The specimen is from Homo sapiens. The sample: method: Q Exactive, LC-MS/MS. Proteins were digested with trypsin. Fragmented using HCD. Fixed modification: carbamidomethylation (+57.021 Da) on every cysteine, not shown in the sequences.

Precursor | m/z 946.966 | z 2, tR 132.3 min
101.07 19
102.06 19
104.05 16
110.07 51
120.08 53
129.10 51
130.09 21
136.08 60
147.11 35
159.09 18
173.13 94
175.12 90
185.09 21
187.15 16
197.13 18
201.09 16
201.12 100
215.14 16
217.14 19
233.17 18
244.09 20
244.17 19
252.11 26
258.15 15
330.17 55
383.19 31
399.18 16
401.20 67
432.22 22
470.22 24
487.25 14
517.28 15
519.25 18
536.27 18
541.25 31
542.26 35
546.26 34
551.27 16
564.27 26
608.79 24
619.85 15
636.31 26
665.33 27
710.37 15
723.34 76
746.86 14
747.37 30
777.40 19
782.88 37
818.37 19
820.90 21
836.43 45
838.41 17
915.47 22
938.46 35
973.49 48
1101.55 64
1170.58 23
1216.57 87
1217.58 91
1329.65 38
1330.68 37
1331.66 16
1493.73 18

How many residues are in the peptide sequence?
17 residues in total.

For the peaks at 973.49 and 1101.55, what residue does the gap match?
Subtraction gives 128.06, which matches the residue mass of glutamine (Q) (128.06).

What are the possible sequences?
* SLEAYLN(deam)QHLSGFGAER, 0.99

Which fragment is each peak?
{"175.12": "y1", "432.22": "y4", "636.31": "y6", "723.34": "y7", "836.43": "y8", "973.49": "y9", "487.25": "y9++", "1101.55": "y10", "551.27": "y10++", "1216.57": "y11", "608.79": "y11++", "1329.65": "y12", "665.33": "y12++", "746.86": "y13++", "201.12": "b2", "330.17": "b3", "401.20": "b4", "564.27": "b5", "1170.58": "b10", "383.19": "b4-H2O", "546.26": "b5-H2O", "173.13": "a2", "536.27": "a5", "938.46": "prec-NH3++", "201.09": "EA internal", "244.09": "N(deam)Q internal", "258.15": "LSG internal", "101.07": "imm. Q", "102.06": "imm. E", "110.07": "imm. H", "120.08": "imm. F", "136.08": "imm. Y", "1217.58": "y11 M+1"}